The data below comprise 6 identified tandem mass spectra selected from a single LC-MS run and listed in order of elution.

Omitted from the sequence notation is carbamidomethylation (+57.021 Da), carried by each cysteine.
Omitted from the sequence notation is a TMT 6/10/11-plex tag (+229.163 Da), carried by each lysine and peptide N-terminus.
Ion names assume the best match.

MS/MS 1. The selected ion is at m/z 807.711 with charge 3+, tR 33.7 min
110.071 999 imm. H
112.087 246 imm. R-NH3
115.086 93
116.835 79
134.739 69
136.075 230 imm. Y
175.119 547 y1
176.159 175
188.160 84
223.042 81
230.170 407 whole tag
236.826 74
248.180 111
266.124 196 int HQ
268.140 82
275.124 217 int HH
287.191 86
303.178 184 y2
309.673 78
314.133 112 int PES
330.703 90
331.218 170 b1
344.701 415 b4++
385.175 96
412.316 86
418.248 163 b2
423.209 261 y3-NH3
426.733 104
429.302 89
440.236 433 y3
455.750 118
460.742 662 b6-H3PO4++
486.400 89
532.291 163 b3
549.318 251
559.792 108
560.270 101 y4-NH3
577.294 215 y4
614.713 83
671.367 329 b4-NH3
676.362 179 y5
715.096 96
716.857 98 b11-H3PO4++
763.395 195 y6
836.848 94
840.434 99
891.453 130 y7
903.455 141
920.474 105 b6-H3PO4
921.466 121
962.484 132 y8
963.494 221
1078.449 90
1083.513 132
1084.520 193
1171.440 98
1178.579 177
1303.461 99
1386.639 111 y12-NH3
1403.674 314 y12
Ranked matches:
1. TSNRYS[+79.9663]PESQAQSVHHQR, probability 0.99
Intensity explained: 66%; Precursor neutral mass: 2420.111 Da; Residues the ladder does not order: Y5-S6, P7-Q10

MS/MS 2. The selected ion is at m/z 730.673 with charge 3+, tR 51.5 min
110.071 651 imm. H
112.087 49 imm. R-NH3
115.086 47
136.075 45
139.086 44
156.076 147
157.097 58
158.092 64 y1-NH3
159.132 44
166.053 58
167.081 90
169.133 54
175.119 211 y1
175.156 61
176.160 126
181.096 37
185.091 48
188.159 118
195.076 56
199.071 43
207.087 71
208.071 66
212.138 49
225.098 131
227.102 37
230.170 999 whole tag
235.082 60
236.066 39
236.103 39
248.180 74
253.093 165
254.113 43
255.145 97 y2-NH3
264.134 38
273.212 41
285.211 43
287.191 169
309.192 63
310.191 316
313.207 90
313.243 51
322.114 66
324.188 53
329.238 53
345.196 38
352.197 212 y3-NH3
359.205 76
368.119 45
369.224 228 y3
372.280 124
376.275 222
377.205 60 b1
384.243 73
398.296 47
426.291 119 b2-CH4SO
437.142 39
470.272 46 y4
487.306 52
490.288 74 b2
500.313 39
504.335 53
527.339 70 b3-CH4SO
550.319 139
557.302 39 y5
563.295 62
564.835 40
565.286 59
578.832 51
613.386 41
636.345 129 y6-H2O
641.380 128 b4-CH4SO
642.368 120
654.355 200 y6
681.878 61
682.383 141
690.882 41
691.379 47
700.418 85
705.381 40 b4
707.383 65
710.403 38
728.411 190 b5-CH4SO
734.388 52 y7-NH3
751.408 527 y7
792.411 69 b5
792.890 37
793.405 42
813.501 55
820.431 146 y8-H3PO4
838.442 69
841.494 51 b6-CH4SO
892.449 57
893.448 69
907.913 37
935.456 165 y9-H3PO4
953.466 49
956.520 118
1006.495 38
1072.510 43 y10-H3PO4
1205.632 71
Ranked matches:
1. M[+15.9949]ITNSLNHDS[+79.9663]PPSTPPR isolated at M+1, probability 0.95
Intensity explained: 47%; Precursor neutral mass: 2188.997 Da (M+1 peak); Residues the ladder does not order: T3-N4, L6-S10

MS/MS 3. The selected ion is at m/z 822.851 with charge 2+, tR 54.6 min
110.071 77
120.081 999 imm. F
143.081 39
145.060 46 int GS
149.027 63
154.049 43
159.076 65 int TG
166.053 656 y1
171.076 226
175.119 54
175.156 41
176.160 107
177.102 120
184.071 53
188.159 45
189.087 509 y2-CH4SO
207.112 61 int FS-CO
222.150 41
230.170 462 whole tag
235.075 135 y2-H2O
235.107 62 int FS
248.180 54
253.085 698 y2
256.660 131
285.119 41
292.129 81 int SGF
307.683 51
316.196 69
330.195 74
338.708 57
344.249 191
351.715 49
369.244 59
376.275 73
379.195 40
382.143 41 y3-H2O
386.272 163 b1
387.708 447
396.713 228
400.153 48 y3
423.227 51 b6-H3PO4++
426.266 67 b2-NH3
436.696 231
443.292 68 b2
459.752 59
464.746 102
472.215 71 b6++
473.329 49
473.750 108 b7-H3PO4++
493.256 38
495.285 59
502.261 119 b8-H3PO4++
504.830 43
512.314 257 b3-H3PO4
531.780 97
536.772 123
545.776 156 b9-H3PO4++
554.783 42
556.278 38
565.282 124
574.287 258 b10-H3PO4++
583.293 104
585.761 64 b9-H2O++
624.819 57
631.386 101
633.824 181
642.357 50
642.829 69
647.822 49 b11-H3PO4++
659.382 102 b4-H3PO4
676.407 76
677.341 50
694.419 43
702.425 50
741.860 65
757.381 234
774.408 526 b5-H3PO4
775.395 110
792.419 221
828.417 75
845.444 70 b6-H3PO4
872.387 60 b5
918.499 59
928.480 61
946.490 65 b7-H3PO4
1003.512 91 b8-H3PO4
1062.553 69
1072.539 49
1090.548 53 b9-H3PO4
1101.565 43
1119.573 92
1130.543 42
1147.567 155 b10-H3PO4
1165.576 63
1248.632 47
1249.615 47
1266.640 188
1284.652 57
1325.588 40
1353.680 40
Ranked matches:
1. RGS[+79.9663]FDATGSGFSM[+15.9949], probability 0.99
Intensity explained: 52%; Precursor neutral mass: 1643.687 Da; Peptide ends: one end was not made by the enzyme; Residues the ladder does not order: S3-D5, T7-G10

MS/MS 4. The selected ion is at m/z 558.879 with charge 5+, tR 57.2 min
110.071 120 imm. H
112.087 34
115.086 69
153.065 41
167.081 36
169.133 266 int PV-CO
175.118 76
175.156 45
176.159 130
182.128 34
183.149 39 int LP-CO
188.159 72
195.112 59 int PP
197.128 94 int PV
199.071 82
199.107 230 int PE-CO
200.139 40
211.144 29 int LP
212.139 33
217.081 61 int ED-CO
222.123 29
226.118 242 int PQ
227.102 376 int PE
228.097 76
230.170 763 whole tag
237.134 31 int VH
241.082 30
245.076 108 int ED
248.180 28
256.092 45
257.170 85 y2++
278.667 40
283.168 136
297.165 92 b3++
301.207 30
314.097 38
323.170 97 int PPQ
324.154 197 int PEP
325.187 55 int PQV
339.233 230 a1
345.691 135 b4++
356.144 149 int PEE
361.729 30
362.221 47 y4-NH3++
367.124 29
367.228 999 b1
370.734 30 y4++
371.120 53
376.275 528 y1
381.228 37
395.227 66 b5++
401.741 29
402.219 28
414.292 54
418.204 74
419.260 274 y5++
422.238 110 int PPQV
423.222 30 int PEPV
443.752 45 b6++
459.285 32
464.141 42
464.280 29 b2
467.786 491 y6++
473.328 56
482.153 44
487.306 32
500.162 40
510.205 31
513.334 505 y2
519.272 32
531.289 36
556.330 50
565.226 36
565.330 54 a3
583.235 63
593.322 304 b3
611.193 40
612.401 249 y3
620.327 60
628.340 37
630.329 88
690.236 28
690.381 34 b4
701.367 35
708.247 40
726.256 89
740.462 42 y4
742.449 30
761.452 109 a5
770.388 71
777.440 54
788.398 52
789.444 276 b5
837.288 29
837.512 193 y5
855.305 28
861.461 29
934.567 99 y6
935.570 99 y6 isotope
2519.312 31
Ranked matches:
1. HPEPVPEEGS[+79.9663]EDELPPQVHK isolated at M+2, probability 0.99
Intensity explained: 75%; Precursor neutral mass: 2789.359 Da (M+2 peak); Residues the ladder does not order: E7-L14

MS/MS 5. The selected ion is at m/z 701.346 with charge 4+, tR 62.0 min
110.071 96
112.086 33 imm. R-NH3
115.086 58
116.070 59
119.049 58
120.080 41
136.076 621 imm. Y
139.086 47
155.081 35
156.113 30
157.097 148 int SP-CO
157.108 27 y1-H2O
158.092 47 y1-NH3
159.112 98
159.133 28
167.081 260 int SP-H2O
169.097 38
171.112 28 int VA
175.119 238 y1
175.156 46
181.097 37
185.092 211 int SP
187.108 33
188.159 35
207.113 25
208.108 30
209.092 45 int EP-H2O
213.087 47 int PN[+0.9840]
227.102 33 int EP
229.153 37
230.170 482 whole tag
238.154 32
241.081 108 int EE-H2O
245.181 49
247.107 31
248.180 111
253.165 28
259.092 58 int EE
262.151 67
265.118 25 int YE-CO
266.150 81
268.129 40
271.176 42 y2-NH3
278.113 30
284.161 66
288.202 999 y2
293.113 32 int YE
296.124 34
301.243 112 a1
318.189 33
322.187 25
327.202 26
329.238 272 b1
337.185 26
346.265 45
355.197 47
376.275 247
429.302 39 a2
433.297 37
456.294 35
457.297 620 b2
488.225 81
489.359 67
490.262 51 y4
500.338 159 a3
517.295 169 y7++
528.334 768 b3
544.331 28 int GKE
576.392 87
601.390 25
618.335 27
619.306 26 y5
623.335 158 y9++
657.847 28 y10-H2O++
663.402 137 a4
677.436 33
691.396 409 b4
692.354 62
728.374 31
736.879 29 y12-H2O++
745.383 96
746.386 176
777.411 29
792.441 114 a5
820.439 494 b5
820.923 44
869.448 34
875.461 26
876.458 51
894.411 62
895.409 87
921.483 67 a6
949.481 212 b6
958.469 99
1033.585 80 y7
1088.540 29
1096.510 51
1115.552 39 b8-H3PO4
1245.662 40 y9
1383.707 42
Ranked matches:
1. VQAYEEPS[+79.9663]VASSPN[+0.9840]GKESDLR, probability 0.90
Intensity explained: 70%; Precursor neutral mass: 2801.355 Da; Residues the ladder does not order: P7-S12, P13-N14, G15-K16, S18-D19

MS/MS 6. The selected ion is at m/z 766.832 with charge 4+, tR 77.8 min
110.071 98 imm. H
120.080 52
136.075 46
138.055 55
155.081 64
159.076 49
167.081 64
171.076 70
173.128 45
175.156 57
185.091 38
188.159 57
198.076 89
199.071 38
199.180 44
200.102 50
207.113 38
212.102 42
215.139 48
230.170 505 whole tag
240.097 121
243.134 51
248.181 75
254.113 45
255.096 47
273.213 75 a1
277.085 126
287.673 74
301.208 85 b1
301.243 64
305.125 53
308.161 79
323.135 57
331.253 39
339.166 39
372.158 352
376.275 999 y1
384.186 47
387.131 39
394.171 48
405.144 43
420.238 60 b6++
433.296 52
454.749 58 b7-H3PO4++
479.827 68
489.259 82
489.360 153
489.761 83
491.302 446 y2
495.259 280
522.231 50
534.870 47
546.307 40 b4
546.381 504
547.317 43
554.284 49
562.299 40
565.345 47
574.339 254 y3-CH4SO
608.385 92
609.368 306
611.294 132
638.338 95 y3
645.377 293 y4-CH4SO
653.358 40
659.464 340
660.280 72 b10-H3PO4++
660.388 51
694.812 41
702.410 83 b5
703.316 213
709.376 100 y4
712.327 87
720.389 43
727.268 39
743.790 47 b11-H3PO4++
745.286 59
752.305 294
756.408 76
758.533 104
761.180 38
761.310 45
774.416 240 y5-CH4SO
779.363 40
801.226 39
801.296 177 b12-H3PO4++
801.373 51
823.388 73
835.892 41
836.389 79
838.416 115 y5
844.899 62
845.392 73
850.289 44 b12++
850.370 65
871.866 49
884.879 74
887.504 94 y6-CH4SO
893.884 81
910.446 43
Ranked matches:
1. ASSARHS[+79.9663]S[+79.9663]EDS[+79.9663]DITSLIEAM[+15.9949]DK, probability 0.95
Intensity explained: 38%; Precursor neutral mass: 3063.299 Da; Residues the ladder does not order: S2-A4, S7-D12, I13-I17

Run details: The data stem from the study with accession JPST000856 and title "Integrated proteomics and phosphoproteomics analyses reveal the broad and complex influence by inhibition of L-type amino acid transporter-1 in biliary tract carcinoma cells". The biological source of the sample is Homo sapiens. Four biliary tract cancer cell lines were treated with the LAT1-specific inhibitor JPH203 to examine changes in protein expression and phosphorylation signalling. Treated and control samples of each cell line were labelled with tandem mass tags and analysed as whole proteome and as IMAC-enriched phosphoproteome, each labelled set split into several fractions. Sample details: strain: KKU-100; material: biliary tract cancer cells; extract: IMAC phosphopeptide enrichment. The digestion used trypsin. The data come from Q Exactive.